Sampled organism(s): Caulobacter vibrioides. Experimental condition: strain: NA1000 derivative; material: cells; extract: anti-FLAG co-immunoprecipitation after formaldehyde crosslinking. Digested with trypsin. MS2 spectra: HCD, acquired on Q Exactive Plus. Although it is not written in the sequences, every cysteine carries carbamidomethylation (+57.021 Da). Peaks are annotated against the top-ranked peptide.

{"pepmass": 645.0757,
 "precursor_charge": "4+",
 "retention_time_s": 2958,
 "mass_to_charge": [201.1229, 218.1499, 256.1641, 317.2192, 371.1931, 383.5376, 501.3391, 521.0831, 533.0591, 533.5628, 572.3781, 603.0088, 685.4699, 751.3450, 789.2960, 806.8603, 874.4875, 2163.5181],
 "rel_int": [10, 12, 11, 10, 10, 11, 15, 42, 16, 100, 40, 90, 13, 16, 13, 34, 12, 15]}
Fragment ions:
218.1499 y2 +AK
317.2192 y3 +V
501.3391 y5 +AL
572.3781 y6 +A
685.4699 y7 +L
201.1229 y2-NH3
806.8603 b16-H2O 2+
256.1641 int. LAA
371.1931 int. DLAA
Best candidate: ETGM(+15.99)PHGVIAHSPDGQFDLAALVAK - 0.60; else none of these - 0.40
Observed mass: 2576.274 Da